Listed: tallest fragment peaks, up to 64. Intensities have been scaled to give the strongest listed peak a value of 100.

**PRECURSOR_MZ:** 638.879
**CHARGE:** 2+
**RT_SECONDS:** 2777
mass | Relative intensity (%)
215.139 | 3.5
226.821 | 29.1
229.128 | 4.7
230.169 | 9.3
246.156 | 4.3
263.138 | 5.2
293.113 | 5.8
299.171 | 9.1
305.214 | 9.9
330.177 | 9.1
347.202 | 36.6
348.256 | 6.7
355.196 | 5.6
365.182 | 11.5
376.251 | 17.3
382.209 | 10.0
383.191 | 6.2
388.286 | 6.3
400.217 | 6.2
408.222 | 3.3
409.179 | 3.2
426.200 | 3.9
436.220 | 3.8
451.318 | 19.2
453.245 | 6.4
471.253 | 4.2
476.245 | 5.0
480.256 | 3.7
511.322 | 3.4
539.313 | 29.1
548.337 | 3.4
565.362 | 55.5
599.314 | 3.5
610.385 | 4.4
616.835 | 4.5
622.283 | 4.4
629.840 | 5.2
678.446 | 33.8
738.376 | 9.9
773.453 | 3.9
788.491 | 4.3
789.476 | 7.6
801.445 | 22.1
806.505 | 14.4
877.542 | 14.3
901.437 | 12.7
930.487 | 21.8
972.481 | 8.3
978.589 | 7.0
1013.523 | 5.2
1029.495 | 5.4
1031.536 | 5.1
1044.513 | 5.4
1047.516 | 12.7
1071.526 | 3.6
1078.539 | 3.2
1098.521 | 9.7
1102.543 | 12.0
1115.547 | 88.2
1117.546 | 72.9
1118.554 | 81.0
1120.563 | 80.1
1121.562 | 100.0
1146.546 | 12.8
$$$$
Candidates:
1. ANLTAQINK[TMTpro] [99%]
Modifications: a TMTpro tag on K9; Calculated mass: 1275.7471 Da; Backbone bonds with an ion: 6 of 8; Precursor neutral mass: 1275.743 Da
Fragment assignments:
m/z 299.171: b3
m/z 305.214: whole tag
m/z 382.209: b4-H2O
m/z 383.191: b4-NH3
m/z 400.217: b4
m/z 451.318: y1
m/z 453.245: b5-H2O
m/z 471.253: b5
m/z 548.337: y2-NH3
m/z 565.362: y2
m/z 599.314: b6
m/z 678.446: y3
m/z 788.491: y4-H2O
m/z 789.476: y4-NH3
m/z 806.505: y4
m/z 877.542: y5
m/z 978.589: y6

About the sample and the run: The digesting enzyme was trypsin. Acquisition instrument: Orbitrap Fusion Lumos.